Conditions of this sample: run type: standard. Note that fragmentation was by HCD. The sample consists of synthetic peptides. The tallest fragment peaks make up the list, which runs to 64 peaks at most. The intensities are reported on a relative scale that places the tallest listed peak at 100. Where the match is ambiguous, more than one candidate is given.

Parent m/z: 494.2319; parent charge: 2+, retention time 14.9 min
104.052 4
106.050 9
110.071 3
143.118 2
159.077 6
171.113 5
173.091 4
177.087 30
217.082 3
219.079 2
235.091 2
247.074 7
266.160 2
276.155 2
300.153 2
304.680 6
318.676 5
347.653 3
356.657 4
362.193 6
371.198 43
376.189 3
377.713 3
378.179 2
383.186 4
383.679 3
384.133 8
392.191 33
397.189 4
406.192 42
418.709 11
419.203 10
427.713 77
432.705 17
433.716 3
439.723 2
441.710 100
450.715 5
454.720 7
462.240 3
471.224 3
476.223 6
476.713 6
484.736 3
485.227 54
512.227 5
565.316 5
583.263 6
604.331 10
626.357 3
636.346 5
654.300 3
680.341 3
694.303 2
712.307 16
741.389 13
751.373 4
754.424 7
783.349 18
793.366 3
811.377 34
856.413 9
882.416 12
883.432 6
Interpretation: MDHKAEVAS
Probability correct: 0.99
Mods: none | Molecular formula: C40H66N12O15S | Monoisotopic mass: 986.4491 Da | Error: +0.1 ppm | Cleavages seen: 8 of 8 | Observed mass: 986.449 Da | Stretches of unproven order: none
Fragment matches: 104.052 = imm. M; 106.050 = y1; 110.071 = imm. H; 143.118 = int(VA-CO); 159.077 = y2-H2O; 171.113 = int(VA); 177.087 = y2; 219.079 = a2; 247.074 = b2; 266.160 = int(HK); 276.155 = y3; 300.153 = int(AEV); 347.653 = b6-H2O^2; 356.657 = b6^2; 362.193 = y7-H2O^2; 371.198 = y7^2; 384.133 = b3; 397.189 = b7-H2O^2; 406.192 = b7^2; 432.705 = b8-H2O^2; 441.710 = b8^2; 485.227 = precursor-H2O^2; 512.227 = b4; 583.263 = b5; 604.331 = y6; 694.303 = b6-H2O; 712.307 = b6; 741.389 = y7; 793.366 = b7-H2O; 811.377 = b7; 856.413 = y8; 882.416 = b8